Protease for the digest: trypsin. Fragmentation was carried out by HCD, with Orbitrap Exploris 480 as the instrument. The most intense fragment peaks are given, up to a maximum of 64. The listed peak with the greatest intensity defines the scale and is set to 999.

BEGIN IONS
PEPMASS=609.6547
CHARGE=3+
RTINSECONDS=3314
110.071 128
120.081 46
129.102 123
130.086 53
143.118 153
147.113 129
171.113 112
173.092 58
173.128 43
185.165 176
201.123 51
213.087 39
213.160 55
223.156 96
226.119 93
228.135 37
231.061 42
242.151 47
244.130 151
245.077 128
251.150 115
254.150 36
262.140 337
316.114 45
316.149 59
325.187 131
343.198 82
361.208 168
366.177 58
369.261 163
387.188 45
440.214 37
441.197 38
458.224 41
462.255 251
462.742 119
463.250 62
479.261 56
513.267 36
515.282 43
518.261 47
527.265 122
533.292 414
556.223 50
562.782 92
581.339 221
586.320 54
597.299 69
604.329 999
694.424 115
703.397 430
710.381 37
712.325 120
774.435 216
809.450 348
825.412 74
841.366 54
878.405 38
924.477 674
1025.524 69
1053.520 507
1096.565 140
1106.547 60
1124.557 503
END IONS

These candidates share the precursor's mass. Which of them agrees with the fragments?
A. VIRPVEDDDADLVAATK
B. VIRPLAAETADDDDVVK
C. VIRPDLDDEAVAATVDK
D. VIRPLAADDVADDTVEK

C, which is VIRPDLDDEAVAATVDK.

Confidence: near certain
Marked peaks: 129.102 y1-H2O | 130.086 y1-NH3 | 143.118 int(AV-CO) | 147.113 y1 | 171.113 int(AV) | 173.092 int(AT) | 173.128 int(TV-CO) | 185.165 a2 | 201.123 int(TV) | 213.087 int(PD) | 213.160 b2 | 231.061 int(DD) | 242.151 int(AVA) | 244.130 y2-H2O | 245.077 int(DE) | 262.140 y2 | 316.114 int(DEA) | 316.149 int(TVD) | 343.198 y3-H2O | 361.208 y3 | 369.261 b3 | 387.188 int(ATVD) | 441.197 int(PDLD) | 462.255 y4 | 462.742 b8(2+) | 515.282 y5-H2O | 518.261 b9-H2O(2+) | 527.265 b9(2+) | 533.292 y5 | 556.223 int(PDLDD) | 562.782 b10(2+) | 581.339 b5 | 586.320 y6-H2O | 604.329 y6 | 694.424 b6 | 703.397 y7 | 774.435 y8 | 809.450 b7 | 924.477 b8 | 1025.524 a9 | 1053.520 b9 | 1096.565 a10 | 1106.547 b10-H2O | 1124.557 b10